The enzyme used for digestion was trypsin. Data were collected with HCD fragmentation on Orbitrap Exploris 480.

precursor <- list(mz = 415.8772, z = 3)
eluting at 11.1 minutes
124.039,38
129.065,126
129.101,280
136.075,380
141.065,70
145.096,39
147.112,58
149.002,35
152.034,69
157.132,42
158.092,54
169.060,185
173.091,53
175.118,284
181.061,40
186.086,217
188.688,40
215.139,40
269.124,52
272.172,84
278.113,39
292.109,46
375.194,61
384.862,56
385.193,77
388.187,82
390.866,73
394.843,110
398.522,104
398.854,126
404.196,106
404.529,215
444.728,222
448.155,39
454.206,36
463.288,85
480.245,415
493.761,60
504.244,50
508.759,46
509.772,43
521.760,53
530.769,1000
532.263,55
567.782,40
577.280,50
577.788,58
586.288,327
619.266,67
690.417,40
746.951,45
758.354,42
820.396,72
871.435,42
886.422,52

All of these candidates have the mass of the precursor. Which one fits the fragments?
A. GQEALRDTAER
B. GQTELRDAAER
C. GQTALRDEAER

The answer is C. Ion types: b and y; matched: 5 for A, 6 for B and 10 for C.

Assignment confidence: 99%
Marked peaks: 530.769 y9++ | 480.245 y8++ | 586.288 y10-NH3++ | 175.118 y1 | 444.728 y7++ | 186.086 b2 | 169.060 b2-NH3 | 388.187 y6++ | 619.266 y5 | 375.194 y3 | 158.092 a2 | 521.760 y9-H2O++ | 173.091 TA internal | 269.124 b3-H2O | 504.244 y4 | 871.435 b8 | 145.096 TA-CO internal